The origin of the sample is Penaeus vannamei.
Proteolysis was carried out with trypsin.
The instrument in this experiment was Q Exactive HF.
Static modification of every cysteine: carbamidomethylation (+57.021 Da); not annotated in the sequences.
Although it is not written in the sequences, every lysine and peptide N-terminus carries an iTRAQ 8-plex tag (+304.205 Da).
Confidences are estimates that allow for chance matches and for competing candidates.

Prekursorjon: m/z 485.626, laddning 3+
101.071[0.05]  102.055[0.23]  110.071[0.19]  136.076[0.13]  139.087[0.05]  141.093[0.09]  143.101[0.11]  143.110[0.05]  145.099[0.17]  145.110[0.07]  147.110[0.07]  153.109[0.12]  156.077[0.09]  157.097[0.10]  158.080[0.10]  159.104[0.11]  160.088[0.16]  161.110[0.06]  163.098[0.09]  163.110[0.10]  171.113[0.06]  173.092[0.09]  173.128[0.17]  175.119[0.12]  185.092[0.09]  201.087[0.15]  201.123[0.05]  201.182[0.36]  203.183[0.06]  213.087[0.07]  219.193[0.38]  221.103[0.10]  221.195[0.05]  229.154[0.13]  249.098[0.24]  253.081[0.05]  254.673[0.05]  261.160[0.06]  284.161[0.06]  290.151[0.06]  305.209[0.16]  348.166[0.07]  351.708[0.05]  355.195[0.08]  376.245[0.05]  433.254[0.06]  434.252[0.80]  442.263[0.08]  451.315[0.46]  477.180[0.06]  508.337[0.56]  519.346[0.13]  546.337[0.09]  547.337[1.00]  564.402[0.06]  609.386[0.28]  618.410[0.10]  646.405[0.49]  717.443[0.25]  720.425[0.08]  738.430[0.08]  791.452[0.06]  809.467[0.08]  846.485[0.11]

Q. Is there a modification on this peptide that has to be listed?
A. No, none.

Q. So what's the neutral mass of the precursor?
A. 1453.856 Da, from (m/z − 1.00728) × 3.

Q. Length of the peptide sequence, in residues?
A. Residues: 8.

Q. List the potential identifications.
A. ELVAETGK, probability 0.99

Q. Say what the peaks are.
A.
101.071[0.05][unknown]  102.055[0.23][Imm-E]  110.071[0.19][unknown]  136.076[0.13][unknown]  139.087[0.05][unknown]  141.093[0.09][unknown]  143.101[0.11][unknown]  143.110[0.05][unknown]  145.099[0.17][unknown]  145.110[0.07][unknown]  147.110[0.07][unknown]  153.109[0.12][unknown]  156.077[0.09][unknown]  157.097[0.10][unknown]  158.080[0.10][unknown]  159.104[0.11][unknown]  160.088[0.16][unknown]  161.110[0.06][unknown]  163.098[0.09][unknown]  163.110[0.10][unknown]  171.113[0.06][int VA]  173.092[0.09][int AE-28]  173.128[0.17][unknown]  175.119[0.12][unknown]  185.092[0.09][unknown]  201.087[0.15][int AE]  201.123[0.05][unknown]  201.182[0.36][unknown]  203.183[0.06][unknown]  213.087[0.07][unknown]  219.193[0.38][unknown]  221.103[0.10][unknown]  221.195[0.05][unknown]  229.154[0.13][unknown]  249.098[0.24][unknown]  253.081[0.05][unknown]  254.673[0.05][y2(2+)]  261.160[0.06][unknown]  284.161[0.06][unknown]  290.151[0.06][unknown]  305.209[0.16][cleaved tag]  348.166[0.07][unknown]  351.708[0.05][unknown]  355.195[0.08][unknown]  376.245[0.05][unknown]  433.254[0.06][unknown]  434.252[0.80][b1]  442.263[0.08][unknown]  451.315[0.46][y1]  477.180[0.06][unknown]  508.337[0.56][y2]  519.346[0.13][a2]  546.337[0.09][unknown]  547.337[1.00][b2]  564.402[0.06][unknown]  609.386[0.28][y3]  618.410[0.10][a3]  646.405[0.49][b3]  717.443[0.25][b4]  720.425[0.08][y4-18]  738.430[0.08][y4]  791.452[0.06][y5-18]  809.467[0.08][y5]  846.485[0.11][b5]

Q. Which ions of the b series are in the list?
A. b1, b2, b3, b4 and b5.

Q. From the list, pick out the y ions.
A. y1, y2, y3, y4 and y5.